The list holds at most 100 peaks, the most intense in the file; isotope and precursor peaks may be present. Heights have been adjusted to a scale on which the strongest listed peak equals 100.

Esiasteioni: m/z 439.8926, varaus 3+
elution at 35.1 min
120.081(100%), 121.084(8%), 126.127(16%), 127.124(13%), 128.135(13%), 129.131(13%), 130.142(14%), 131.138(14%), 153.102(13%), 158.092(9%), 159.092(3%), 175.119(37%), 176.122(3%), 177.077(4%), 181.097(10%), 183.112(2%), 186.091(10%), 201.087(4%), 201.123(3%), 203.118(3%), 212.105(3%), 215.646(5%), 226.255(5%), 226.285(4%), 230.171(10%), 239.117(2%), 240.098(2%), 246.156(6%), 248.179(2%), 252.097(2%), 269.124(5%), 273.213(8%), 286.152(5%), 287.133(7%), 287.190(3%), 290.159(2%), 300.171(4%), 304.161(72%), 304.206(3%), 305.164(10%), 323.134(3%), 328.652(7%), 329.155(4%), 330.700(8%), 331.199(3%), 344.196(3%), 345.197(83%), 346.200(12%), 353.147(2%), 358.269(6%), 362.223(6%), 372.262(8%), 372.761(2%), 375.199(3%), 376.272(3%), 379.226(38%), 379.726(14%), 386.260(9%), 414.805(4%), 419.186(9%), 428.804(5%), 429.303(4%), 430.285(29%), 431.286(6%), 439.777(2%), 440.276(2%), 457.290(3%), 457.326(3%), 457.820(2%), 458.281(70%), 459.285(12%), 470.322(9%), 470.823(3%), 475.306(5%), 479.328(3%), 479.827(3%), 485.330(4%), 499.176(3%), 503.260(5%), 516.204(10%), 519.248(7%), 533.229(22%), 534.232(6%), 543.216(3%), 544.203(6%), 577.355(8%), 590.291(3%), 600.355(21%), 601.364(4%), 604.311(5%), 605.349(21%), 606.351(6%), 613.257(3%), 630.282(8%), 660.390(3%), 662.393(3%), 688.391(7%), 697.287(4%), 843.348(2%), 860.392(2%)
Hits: {"(+229.16)-DIFT(-18.01)PNDER": "probable"}
Elemental formula: C55[13C]4H89N14[15N]O19; Mass error: -0.3 ppm; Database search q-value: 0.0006; Source protein: Exocyst complex component 1 (EXOC1, Q9NV70); Location: 11-19; Precursor neutral mass: 1316.656 Da; Order not shown by the fragments: none
Annotated peaks:
175.119 y1+
304.161 y2+
419.186 y3+
533.229 y4+
630.282 y5+
860.392 y7+
345.197 b1+
458.281 b2+
605.349 b3+
688.391 b4+
158.092 y1-NH3+
286.152 y2-H2O+
287.133 y2-NH3+
516.204 y4-NH3+
613.257 y5-NH3+
430.285 a2+
577.355 a3+
660.390 a4+
153.102 internal-T(-18.01)P-CO
181.097 internal-T(-18.01)P
212.105 internal-PN
344.196 internal-IFT(-18.01)
120.081 imm(F)
230.171 whole tag
126.127 tag reporter
127.124 tag reporter
128.135 tag reporter
129.131 tag reporter
130.142 tag reporter
131.138 tag reporter
121.084 imm(F) isotope
176.122 y1+ isotope
305.164 y2+ isotope
346.200 b1+ isotope
431.286 a2+ isotope
459.285 b2+ isotope
534.232 y4+ isotope
606.351 b3+ isotope

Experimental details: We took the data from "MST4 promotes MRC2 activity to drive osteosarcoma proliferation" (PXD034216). organism=Homo sapiens. Conditions of this sample: strain: SaOS-2; material: osteosarcoma cells; tmt mix: MST4 overexpression and empty vector control, three replicates each. Protease: trypsin. Spectra were recorded on Orbitrap Fusion using HCD fragmentation.